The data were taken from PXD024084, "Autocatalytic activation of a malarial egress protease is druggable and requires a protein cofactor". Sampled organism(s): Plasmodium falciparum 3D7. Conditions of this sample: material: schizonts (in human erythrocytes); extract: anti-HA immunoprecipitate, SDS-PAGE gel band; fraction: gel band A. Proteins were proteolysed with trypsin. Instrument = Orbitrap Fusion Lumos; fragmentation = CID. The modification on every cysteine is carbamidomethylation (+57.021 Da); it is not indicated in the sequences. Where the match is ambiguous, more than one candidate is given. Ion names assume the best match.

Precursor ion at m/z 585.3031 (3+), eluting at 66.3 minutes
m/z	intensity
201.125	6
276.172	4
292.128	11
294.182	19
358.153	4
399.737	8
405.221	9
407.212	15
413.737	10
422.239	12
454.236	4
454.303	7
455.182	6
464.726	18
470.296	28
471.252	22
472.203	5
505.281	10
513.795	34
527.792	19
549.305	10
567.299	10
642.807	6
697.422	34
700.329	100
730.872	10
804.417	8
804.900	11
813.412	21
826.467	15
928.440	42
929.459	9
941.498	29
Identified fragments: 294.182 y2 +FK, 422.239 y3 +Q, 700.329 y5 +DY, 813.412 y6 +L, 407.212 y6²⁺, 928.440 y7 +D, 464.726 y7²⁺, 642.807 y10²⁺ +NLE, 470.296 b4, 697.422 b6 +NL, 826.467 b7 +E, 413.737 b7²⁺, 941.498 b8 +D, 471.252 b8²⁺, 527.792 b9²⁺ +L, 730.872 b12²⁺ +DYQ, 276.172 y2-H2O, 804.900 y13-NH3²⁺, 292.128 internal YQ, 454.303 internal LINL, 472.203 internal NLED
Leading candidate: KDLINLEDLDYQFK
Probability correct: 0.99
Modifications: none; Monoisotopic mass: 1752.8934 Da; Backbone bonds with an ion: 7 of 13; Protein match: Serine-repeat antigen protein 6 (SERA6, Q9TY96); Protein's organism: Plasmodium falciparum; Specificity: one end was not made by the enzyme